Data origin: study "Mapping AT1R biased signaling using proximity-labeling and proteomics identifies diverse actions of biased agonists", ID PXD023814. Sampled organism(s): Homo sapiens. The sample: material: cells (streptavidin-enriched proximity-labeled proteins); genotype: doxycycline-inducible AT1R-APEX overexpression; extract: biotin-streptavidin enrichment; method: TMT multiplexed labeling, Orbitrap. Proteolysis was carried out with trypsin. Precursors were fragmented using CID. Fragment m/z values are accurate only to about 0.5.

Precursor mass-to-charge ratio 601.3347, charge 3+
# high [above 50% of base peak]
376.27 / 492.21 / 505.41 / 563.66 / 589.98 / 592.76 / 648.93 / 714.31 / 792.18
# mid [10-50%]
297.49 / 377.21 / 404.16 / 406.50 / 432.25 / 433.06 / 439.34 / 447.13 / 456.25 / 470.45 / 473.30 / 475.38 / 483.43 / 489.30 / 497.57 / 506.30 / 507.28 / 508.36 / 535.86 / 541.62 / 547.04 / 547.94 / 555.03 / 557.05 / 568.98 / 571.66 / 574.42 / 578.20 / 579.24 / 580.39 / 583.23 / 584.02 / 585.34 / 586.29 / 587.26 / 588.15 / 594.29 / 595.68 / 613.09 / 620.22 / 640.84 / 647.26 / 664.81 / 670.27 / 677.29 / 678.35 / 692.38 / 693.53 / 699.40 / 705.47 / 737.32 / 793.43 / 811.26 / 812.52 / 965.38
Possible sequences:
#1 (tmt)-ILHVNGFN(deam)GDEK(tmt), probability 45%
#2 (tmt)-ILHVN(deam)GFNGDEK(tmt), probability 40%
The site of the modification is ambiguous.
Taxon: Homo sapiens
Neutral mass: 1800.982 Da
Peak labels (first sequence): 376.27 is y(1), 377.21 is y(1) M+1, 432.25 is b(6)++, 456.25 is b(2), 470.45 is y(6)++, 505.41 is y(2), 563.66 is b(8)++, 595.68 is p-H2O+++, 620.22 is y(3), 677.29 is y(4), 678.35 is y(4) M+1, 692.38 is b(4), 714.31 is b(11)++, 792.18 is y(5)